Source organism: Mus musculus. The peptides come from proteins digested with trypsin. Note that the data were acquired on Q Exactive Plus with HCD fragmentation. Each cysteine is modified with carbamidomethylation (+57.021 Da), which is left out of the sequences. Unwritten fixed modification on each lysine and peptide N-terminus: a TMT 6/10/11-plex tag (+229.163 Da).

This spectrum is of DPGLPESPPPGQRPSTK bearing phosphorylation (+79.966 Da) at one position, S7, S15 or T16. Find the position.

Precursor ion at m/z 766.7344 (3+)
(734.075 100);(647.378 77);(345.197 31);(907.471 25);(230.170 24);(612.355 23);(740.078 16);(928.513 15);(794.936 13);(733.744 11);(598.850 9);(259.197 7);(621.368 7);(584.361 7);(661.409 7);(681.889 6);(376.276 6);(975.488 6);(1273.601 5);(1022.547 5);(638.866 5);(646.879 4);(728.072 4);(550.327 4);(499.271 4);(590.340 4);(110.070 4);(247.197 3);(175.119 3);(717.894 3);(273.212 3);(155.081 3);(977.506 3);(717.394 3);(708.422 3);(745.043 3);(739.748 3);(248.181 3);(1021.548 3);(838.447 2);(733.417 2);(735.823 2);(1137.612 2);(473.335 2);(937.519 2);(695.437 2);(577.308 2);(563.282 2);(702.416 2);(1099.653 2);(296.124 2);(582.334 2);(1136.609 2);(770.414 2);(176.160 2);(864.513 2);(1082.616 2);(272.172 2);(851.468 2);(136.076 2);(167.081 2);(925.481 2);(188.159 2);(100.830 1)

The position is S7, as in DPGLPES[Phospho]PPPGQRPSTK. Putting the modification on S7 matches y9(2+) at 598.850, y10(2+) at 647.378 and y4 at 661.409; putting it on S15 does not. ion(s): y9(2+) at 598.850, y10(2+) at 647.378 and y4 at 661.409 | fits: S7 | does not fit: T16.

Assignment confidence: firm
Annotation: 155.081 internal-PG, 230.170 whole tag, 345.197 b1, 376.276 y1, 499.271 b3, 550.327 y8(2+), 584.361 a4, 590.340 y9-17(2+), 598.850 y9(2+), 612.355 b4, 638.866 y10-17(2+), 647.378 y10(2+), 661.409 y4, 681.889 y11-98(2+), 734.075 p-98(3+), 770.414 b13-98(2+), 794.936 y13-98(2+), 838.447 b6, 907.471 b7-98, 928.513 y16-98(2+), 977.506 y16(2+), 1082.616 y8-17